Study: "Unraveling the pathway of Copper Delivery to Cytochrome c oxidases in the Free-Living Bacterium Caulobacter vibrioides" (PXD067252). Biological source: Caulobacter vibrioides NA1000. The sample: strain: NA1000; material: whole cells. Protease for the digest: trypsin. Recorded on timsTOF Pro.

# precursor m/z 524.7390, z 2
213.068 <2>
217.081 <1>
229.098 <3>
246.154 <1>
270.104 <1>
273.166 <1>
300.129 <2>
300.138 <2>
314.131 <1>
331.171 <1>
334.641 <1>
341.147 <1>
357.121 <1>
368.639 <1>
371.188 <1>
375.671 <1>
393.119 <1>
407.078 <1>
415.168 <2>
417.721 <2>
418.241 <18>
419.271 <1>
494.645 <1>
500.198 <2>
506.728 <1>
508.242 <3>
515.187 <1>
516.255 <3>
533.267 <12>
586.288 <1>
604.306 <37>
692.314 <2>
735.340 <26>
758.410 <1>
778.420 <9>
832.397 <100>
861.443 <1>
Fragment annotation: y2+ +AR (246.154); y4+ +AT (418.241); y5+ +D (533.267); y6+ +A (604.306); y7+ +M (735.340); y8+ +P (832.397); b2+ +SE (217.081); b3+ +P (314.131); y6-H2O+ (586.288); internal PM (229.098); internal PMA (300.138)
Matches:
* SEPMADATAR	confident, 99%
Modifications: none | Molecular formula: C41H69N13O17S | Mass error: -2.0 ppm | Matched intensity: 81% | Bonds covered: 6 of 9 | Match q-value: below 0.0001 | From protein: N-succinylglutamate 5-semialdehyde dehydrogenase 1 (astD1, Q9AAL5) | Protein positions: 109-118 | Taxon: Caulobacter vibrioides | Neutral mass: 1047.463 Da